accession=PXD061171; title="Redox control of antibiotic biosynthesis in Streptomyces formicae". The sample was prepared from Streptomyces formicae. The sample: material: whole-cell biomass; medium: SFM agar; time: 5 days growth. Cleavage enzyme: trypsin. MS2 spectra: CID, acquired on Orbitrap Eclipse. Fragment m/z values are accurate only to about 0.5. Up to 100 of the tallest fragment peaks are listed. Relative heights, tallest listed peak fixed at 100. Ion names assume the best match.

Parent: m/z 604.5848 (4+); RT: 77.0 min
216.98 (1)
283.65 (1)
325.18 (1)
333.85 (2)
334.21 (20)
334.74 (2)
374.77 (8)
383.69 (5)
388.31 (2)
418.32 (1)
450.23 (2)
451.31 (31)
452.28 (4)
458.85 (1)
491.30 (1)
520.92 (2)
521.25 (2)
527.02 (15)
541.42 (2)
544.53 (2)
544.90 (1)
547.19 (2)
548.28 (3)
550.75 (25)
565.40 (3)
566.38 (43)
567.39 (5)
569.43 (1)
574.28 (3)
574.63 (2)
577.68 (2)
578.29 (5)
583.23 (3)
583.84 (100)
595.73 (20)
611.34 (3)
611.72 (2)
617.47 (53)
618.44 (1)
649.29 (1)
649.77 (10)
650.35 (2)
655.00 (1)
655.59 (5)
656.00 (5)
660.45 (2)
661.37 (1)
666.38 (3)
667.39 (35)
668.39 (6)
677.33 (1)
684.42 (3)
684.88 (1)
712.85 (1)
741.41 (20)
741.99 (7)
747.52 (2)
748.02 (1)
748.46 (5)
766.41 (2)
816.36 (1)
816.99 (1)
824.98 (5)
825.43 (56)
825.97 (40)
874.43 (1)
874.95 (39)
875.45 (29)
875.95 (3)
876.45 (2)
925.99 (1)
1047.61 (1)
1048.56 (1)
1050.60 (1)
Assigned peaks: 451.31 = y1; 566.38 = y2; 667.39 = y3; 334.21 = y3^2; 766.41 = y4; 383.69 = y4^2; 565.40 = b2; 578.29 = b7^2; 741.41 = b11^2; 825.43 = b13^2; 874.95 = b14^2; 650.35 = y3-NH3; 748.46 = y4-H2O; 452.28 = y1 M+1; 567.39 = y2 M+1; 668.39 = y3 M+1
Peptide candidates:
1. [TMTpro]-LFFGTERPDGGPAVTDK[TMTpro] (very strong)
PTMs: a TMTpro tag on the N-terminus and a TMTpro tag on K17 | Molecular formula: C97[13C]14H173N23[15N]4O32 | Precursor mass error: +0.4 ppm | Matched intensity: 41% | Protein: Lipoprotein, putative (KY5_1926, A0A291Q681) | Organism: Streptomyces formicae | Neutral mass: 2414.310 Da